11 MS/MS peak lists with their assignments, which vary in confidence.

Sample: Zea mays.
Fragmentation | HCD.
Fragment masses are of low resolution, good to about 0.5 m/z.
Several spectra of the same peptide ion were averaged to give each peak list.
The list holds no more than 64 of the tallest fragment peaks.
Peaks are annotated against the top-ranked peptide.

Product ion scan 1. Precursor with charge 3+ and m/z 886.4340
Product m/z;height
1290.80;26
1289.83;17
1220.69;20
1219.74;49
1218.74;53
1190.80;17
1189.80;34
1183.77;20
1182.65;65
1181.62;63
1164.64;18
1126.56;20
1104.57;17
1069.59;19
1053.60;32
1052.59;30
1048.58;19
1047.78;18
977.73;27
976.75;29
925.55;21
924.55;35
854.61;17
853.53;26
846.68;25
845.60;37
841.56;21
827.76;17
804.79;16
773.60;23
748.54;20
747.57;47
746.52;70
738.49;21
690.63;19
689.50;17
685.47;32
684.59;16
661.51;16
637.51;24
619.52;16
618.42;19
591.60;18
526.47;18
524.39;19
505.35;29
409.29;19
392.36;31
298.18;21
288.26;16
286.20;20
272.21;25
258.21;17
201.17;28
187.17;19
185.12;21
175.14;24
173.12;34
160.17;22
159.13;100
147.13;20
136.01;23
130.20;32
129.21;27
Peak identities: y(1) at 147.13; y(4) at 392.36; y(5) at 505.35; y(6) at 618.42; y(7) at 689.50; y(8) at 746.52; y(9) at 845.60; y(10) at 976.75; y(11) at 1047.78; y(12) at 1104.57; y(14) at 1218.74; y(15) at 1289.83; b(2) at 187.17; b(3) at 286.20; b(5) at 524.39; b(6) at 637.51; b(8) at 853.53; b(9) at 924.55; b(10) at 1053.60; b(11) at 1182.65; b(17)++ at 841.56; y(1)-H2O at 129.21; y(1)-NH3 at 130.20; b(11)-H2O at 1164.64; a(3) at 258.21; b(7) or y(16)++ at 738.49; immonium W at 159.13; y(9) 13C at 846.68; b(8) 13C at 854.61; b(9) 13C at 925.55; b(11) 13C at 1183.77; y(14) 13C at 1219.74
Match: DAVTHLTDAQ[Deamidated]EWAGGGAMVGALLGSTK (0.99)
Modified residues: deamidation on Q10; Calculated monoisotopic mass: 2656.2803 Da; Explained intensity: 56%

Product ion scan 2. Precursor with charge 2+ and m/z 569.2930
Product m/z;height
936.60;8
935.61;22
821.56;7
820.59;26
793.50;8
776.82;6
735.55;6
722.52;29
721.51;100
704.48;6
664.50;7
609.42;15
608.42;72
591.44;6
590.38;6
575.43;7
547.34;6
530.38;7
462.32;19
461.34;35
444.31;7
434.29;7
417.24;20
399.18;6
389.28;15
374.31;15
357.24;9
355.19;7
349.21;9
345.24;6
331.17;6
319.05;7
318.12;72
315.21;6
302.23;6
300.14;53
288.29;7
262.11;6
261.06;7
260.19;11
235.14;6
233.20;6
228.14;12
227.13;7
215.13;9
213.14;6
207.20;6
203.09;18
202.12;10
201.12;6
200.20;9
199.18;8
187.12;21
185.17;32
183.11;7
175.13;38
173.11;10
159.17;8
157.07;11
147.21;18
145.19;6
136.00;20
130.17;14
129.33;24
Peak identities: y(1) at 147.21; y(2) at 260.19; y(3) at 374.31; y(4) at 461.34; y(5) at 608.42; y(6) at 721.51; y(7) at 820.59; y(8) at 935.61; b(2) at 203.09; b(3) at 318.12; b(4) at 417.24; b(5) at 530.38; y(3)-NH3 at 357.24; y(4)-NH3 at 444.31; y(5)-H2O at 590.38; y(5)-NH3 at 591.44; y(6)-NH3 at 704.48; b(2)-H2O at 185.17; b(3)-H2O at 300.14; b(4)-H2O at 399.18; a(2) at 175.13; a(4) at 389.28; y(5) 13C at 609.42; y(6) 13C at 722.52; y(7) 13C at 821.56; y(8) 13C at 936.60
Match: DSDVLFSNLK (0.99)
Modified residues: none; Calculated monoisotopic mass: 1136.5714 Da; Explained intensity: 66%

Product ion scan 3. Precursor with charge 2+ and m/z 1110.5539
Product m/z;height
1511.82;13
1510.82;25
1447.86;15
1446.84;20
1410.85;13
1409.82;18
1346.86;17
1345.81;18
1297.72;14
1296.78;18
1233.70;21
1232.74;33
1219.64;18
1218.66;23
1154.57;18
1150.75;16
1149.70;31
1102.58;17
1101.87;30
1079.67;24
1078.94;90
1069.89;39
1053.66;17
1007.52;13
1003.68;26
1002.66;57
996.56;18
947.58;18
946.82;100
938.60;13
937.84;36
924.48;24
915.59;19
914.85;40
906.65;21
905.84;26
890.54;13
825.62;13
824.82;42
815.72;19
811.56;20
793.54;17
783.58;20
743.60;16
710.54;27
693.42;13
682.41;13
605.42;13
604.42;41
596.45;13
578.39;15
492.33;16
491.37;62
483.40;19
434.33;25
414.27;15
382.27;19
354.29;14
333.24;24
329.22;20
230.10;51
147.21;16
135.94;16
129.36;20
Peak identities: y(1) at 147.21; y(3) at 333.24; y(4) at 434.33; y(5) at 491.37; y(6) at 604.42; y(10) at 1002.66; y(11) at 1149.70; y(12) at 1296.78; y(13) at 1409.82; y(14) at 1510.82; y(15)++ at 824.82; y(17)++ at 946.82; b(2) at 230.10; b(3) at 329.22; b(6) at 710.54; b(7) at 811.56; b(8) at 924.48; b(10) at 1218.66; b(6)-NH3 at 693.42; b(7)-H2O at 793.54; a(6) at 682.41; precursor-H2O++ at 1101.87; y(5) 13C at 492.33; y(6) 13C at 605.42; y(10) 13C at 1003.68; y(11) 13C at 1150.75; b(10) 13C at 1219.64; y(13) 13C at 1410.85; y(14) 13C at 1511.82
Match: DNVPFHTIM[Oxidation]FPSTLLGTGEK (0.99)
Modified residues: oxidation on M9; Calculated monoisotopic mass: 2219.0933 Da; Explained intensity: 52%

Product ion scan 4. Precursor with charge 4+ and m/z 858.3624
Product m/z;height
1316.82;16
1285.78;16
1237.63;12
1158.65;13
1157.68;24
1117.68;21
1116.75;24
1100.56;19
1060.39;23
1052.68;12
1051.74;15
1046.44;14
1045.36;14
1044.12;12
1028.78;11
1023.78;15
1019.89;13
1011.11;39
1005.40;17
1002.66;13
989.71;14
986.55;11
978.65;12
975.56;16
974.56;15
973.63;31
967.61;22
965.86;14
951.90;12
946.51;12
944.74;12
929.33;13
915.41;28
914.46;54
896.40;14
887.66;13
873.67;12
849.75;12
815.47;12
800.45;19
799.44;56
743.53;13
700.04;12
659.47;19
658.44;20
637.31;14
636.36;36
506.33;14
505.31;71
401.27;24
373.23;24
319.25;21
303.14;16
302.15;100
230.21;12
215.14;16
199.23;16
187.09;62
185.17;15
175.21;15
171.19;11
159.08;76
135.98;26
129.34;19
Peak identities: y(1) at 175.21; y(3) at 319.25; y(5) at 505.31; y(6) at 636.36; y(7) at 799.44; y(8) at 914.46; y(9) at 1100.56; y(18)++ at 1051.74; y(26)+++ at 1011.11; y(27)+++ at 1044.12; b(2) at 187.09; b(3) at 302.15; b(4) at 401.27; b(23)++ at 1316.82; y(8)-H2O at 896.40; a(4) at 373.23; immonium W at 159.08; y(5) 13C at 506.33; y(6) 13C at 637.31; y(7) 13C at 800.45; y(8) 13C at 915.41
Match: DADVLSFNSGHWWTHTGSM[Oxidation]QGWDYMGESGR (0.75) or DADVLSFNSGHWW[Oxidation]THTGSMQGWDYMGESGR (0.10) or DADVLSFNSGHW[Oxidation]WTHTGSMQGWDYMGESGR (0.05)

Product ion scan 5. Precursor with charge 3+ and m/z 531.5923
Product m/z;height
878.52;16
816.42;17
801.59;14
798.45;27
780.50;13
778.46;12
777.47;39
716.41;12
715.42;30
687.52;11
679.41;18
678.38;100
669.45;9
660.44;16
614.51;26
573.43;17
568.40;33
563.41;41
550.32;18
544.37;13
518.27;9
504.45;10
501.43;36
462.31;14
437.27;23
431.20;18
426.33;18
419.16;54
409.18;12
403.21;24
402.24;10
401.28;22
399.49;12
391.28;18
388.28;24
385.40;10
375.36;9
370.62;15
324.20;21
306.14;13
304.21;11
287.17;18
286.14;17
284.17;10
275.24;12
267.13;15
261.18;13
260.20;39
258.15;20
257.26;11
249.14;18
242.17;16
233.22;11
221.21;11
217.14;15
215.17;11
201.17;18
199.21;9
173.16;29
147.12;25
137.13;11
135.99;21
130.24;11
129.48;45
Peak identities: y(1) at 147.12; y(2) at 260.20; y(3) at 375.36; y(4) at 462.31; y(5) at 563.41; y(6) at 678.38; y(7) at 777.47; y(8) at 878.52; b(2) at 267.13; b(3) at 324.20; b(4) at 437.27; b(5) at 568.40; b(6) at 715.42; b(7) at 816.42; b(2)-H2O at 249.14; b(3)-H2O at 306.14; b(5)-H2O at 550.32; b(7)-H2O at 798.45; y(6) 13C at 679.41; b(6) 13C at 716.41; y(7) 13C at 778.46
Match: EHGLMFTVDTSDIK (0.99)
Modified residues: none; Calculated monoisotopic mass: 1591.7552 Da; Explained intensity: 43%

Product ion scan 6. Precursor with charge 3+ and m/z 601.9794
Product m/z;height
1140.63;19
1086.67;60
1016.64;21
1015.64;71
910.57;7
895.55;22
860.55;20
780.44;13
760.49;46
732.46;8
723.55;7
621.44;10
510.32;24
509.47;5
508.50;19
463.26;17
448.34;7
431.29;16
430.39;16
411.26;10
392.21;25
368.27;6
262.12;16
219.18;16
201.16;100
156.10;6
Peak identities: y(7) at 760.49; y(8)++ at 430.39; y(10) at 1015.64; y(10)++ at 508.50; y(11) at 1086.67; y(10) 13C at 1016.64
Match: AAAFEDIAGVVDDVAGRK (0.90)
Modified residues: none; Calculated monoisotopic mass: 1802.9163 Da; Explained intensity: 40%

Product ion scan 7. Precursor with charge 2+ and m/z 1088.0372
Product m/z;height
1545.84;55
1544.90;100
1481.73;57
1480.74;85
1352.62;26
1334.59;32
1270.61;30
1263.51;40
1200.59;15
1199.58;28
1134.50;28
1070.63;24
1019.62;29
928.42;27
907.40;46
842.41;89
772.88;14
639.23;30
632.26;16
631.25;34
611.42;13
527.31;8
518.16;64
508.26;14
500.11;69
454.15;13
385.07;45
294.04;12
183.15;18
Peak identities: y(9) at 1019.62; y(10) at 1134.50; y(11) at 1263.51; y(12) at 1334.59; y(14) at 1544.90; y(14)++ at 772.88; b(4) at 518.16; b(5) at 631.25; b(3)-H2O at 385.07; b(4)-H2O at 500.11; b(5) 13C at 632.26; y(14) 13C at 1545.84
Match: ELC[Carbamidomethyl]DLPLAEDIPITM[Oxidation]SSVR (0.90)
Modified residues: carbamidomethylation on C3 and oxidation on M15; Calculated monoisotopic mass: 2174.0599 Da; Explained intensity: 50%

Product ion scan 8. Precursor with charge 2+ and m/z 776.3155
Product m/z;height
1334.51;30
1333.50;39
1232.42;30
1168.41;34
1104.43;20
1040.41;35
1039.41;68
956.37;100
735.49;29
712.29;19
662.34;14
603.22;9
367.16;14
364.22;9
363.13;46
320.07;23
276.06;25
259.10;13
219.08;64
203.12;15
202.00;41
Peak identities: y(2) at 276.06; y(3) at 363.13; y(8) at 956.37; y(10) at 1232.42; y(11) at 1333.50; b(2) at 219.08; b(3) at 320.07; y(2)-NH3 at 259.10; y(3) 13C at 364.22; y(11) 13C at 1334.51
Match: AM[Oxidation]TEM[Oxidation]NGVYC[Carbamidomethyl]STR (0.90)
Modified residues: oxidation on M2, oxidation on M5 and carbamidomethylation on C10; Calculated monoisotopic mass: 1550.6164 Da; Explained intensity: 56%

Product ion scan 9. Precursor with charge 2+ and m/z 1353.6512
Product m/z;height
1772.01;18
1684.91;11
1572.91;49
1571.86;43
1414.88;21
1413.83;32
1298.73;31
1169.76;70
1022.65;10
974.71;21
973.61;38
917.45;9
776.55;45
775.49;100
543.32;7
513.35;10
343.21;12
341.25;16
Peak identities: y(7) at 775.49; y(9) at 973.61; y(11) at 1169.76; y(12) at 1298.73; y(13) at 1413.83; y(15) at 1571.86; y(16) at 1684.91; y(17) at 1772.01; b(3) at 343.21; b(10) at 1022.65; y(3)-H2O at 341.25; b(9)-H2O at 917.45; y(7) 13C at 776.55; y(9) 13C at 974.71; y(13) 13C at 1414.88; y(15) 13C at 1572.91
Match: DNIESTSTSSLSADEPVVVGTEEIAR (0.90)
Modified residues: none; Calculated monoisotopic mass: 2705.2879 Da; Explained intensity: 97%

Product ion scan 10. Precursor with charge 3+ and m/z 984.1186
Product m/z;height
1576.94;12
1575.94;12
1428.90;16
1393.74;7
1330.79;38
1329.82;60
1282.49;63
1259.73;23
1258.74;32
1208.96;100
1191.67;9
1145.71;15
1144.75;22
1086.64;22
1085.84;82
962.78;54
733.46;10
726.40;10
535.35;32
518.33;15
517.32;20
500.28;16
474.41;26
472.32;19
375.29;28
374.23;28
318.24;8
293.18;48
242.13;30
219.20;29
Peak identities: y(7) at 733.46; y(17)++ at 962.78; y(19)++ at 1085.84; y(21)++ at 1208.96; y(22)++ at 1282.49; b(5) at 535.35; b(3)-H2O at 242.13; b(5)-H2O at 517.32; b(25)-H2O++ at 1393.74
Match: DGSQFVFMDLTTFEESRLNEADVGDK (0.60) or none of these (0.40)

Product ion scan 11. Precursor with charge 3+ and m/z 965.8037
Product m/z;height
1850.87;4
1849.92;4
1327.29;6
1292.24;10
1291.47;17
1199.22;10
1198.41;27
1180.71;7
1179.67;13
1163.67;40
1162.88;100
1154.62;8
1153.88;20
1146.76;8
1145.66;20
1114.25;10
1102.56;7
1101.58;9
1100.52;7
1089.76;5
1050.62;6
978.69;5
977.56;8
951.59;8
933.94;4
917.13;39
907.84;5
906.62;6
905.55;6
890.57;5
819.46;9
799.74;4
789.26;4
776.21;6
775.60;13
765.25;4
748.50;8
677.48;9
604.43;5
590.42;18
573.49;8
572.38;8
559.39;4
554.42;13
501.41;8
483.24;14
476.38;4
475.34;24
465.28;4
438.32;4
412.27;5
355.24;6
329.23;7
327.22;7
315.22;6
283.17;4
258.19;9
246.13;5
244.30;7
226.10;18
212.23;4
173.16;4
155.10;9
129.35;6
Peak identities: y(2) at 246.13; y(5) at 475.34; y(6) at 590.42; y(7) at 677.48; y(8) at 748.50; y(9) at 819.46; y(10) at 890.57; y(11) at 977.56; y(13) at 1145.66; y(19)++ at 951.59; y(22)++ at 1114.25; y(23)++ at 1162.88; y(23)+++ at 775.60; y(24)++ at 1198.41; y(26)++ at 1291.47; b(2) at 173.16; b(3) at 244.30; b(4) at 315.22; b(6) at 501.41; b(2)-H2O at 155.10; b(3)-H2O at 226.10; b(6)-H2O at 483.24; b(7)-H2O at 554.42; b(24)++ or y(23)-H2O++ at 1153.88; y(5) 13C at 476.38; y(11) 13C at 978.69; y(13) 13C at 1146.76
Match: ATAAGEAPPVEQRDEVEPASAAASN[Deamidated]GTAVK (0.99)
Modified residues: deamidation on N25; Calculated monoisotopic mass: 2894.3894 Da; Explained intensity: 57%